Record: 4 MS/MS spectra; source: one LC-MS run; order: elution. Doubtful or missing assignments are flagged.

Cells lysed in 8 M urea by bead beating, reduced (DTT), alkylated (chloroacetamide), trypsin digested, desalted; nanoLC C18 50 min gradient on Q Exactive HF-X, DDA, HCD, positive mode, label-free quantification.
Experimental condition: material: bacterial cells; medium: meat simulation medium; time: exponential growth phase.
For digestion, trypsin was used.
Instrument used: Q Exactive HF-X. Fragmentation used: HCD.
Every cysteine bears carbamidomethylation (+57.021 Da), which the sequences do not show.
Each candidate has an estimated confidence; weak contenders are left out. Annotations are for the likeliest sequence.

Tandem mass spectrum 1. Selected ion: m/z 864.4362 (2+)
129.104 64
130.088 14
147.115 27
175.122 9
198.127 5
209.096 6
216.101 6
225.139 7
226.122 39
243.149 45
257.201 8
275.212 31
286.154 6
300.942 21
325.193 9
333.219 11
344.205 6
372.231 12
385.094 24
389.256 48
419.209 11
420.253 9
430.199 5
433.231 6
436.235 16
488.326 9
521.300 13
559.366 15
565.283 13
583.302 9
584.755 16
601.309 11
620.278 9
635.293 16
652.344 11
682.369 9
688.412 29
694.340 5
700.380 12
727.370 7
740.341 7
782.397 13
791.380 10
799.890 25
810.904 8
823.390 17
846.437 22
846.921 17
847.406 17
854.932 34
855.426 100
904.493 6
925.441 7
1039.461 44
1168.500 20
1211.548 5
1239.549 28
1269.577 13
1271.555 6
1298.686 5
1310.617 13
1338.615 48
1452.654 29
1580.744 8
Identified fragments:
y1	147.115
y2	275.212
y3	389.256
y4	488.326
y5	559.366
y6	688.412
y8	904.493
b2	286.154
b3	433.231
b5	694.340
b6	823.390
b8	1039.461
b9	1168.500
b9²⁺	584.755
b10	1239.549
b10²⁺	620.278
b11	1338.615
b12	1452.654
b13	1580.744
y1-H2O	129.104
y1-NH3	130.088
y2-H2O	257.201
y3-NH3	372.231
y10-H2O²⁺	565.283
a10	1211.548
a11	1310.617
prec-H2O²⁺	854.932
prec-NH3²⁺	855.426
int NK	243.149
Peptide matches:
1) REFFNETDEAVNKK at M+1 (prob. 99%)
Bond coverage: 10 of 13
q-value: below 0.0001
Protein match: Triosephosphate isomerase (tpiA, A0A1D2K0X9)
Taxon: Brochothrix thermosphacta
Measured neutral mass: 1726.858 Da (M+1 peak)
Residues the ladder does not order: R1-E2, F4-N5, T7-D8

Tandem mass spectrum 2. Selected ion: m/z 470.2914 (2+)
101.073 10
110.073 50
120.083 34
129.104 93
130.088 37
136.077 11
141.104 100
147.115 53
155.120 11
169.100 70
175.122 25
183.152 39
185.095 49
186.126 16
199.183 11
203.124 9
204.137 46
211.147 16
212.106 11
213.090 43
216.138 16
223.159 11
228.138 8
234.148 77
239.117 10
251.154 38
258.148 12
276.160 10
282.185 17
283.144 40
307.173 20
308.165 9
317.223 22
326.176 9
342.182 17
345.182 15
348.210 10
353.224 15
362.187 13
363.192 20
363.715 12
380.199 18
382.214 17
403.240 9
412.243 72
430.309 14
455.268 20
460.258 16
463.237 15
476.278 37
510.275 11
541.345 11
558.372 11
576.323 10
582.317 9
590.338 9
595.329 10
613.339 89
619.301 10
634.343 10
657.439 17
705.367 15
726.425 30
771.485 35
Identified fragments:
y1	147.115
y2	204.137
y3	317.223
y4	430.309
y5	558.372
y6	657.439
y7	771.485
b2	169.100
b3	283.144
b4	382.214
b5	510.275
y1-H2O	129.104
y1-NH3	130.088
y2-H2O	186.126
y5-NH3	541.345
a2	141.104
int NVQ	342.182
int NVQL	455.268
imm. Q	101.073
Peptide matches:
1) [Delta:H(2)C(2)]-AANVQLIGK (prob. 90%)
Bond coverage: 7 of 8
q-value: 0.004
Protein match: BMC domain-containing protein (eutM, A0A1D2LKC2)
Taxon: Brochothrix thermosphacta
Measured neutral mass: 938.568 Da
Residues the ladder does not order: A1-A2

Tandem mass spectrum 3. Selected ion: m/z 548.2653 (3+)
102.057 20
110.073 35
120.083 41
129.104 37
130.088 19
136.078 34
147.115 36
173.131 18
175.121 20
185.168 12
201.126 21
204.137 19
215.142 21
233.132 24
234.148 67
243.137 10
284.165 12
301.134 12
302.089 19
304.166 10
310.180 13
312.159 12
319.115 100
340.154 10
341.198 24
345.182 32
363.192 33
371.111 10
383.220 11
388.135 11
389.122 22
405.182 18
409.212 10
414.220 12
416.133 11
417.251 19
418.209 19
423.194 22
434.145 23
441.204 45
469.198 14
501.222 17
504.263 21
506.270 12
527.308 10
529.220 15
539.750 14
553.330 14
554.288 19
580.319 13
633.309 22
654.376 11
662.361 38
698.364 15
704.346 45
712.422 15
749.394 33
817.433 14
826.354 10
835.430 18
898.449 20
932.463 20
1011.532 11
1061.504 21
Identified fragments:
y1	147.115
y2	204.137
y3	341.198
y4	504.263
y5	633.309
y6	704.346
y7	817.433
y8	932.463
y9	1061.504
b2	243.137
b3	340.154
b4	469.198
b7	826.354
y1-H2O	129.104
y1-NH3	130.088
a2	215.142
a3	312.159
a4	441.204
imm. E	102.057
imm. H	110.073
imm. Y	136.078
Peptide matches:
1) IED[Dehydrated]ELEDLAEYHGK (prob. 75%)
2) IEDE[Dehydrated]LEDLAEYHGK (prob. 10%)
Protein match: Enolase (eno, A0A1D2K5L8)
Taxon: Brochothrix thermosphacta
Measured neutral mass: 1641.774 Da

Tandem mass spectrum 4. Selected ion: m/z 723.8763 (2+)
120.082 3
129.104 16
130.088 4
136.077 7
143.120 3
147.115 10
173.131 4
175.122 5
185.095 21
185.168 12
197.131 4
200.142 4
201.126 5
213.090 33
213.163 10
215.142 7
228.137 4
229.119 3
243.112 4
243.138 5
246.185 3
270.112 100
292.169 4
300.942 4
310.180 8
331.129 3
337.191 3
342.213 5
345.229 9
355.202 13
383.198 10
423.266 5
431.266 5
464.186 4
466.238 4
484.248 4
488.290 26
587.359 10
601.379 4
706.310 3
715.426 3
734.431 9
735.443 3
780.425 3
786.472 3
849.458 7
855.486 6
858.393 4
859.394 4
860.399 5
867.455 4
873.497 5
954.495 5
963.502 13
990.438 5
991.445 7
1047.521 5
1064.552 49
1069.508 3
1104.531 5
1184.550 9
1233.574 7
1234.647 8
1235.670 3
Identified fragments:
y1	147.115
y2	246.185
y4	431.266
y5	488.290
y6	587.359
y7	734.431
y8	849.458
y9	963.502
y10	1064.552
b2	213.090
b3	270.112
b4	383.198
b5	484.248
b8	860.399
y1-H2O	129.104
y1-NH3	130.088
y10-NH3	1047.521
b5-H2O	466.238
a2	185.095
a4	355.202
int IT-H2O	197.131
int QV-CO	200.142
int IT	215.142
int QV	228.137
int GGQ	243.112
int TND	331.129
imm. F	120.082
Peptide matches:
1) [Delta:H(2)C(2)]-DAGITNDFVGGQVK (prob. 85%)
Bond coverage: 11 of 13
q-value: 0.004
Protein match: Triosephosphate isomerase (tpiA, A0A1D2K0X9)
Taxon: Brochothrix thermosphacta
Measured neutral mass: 1445.738 Da
Residues the ladder does not order: D1-A2, G11-Q12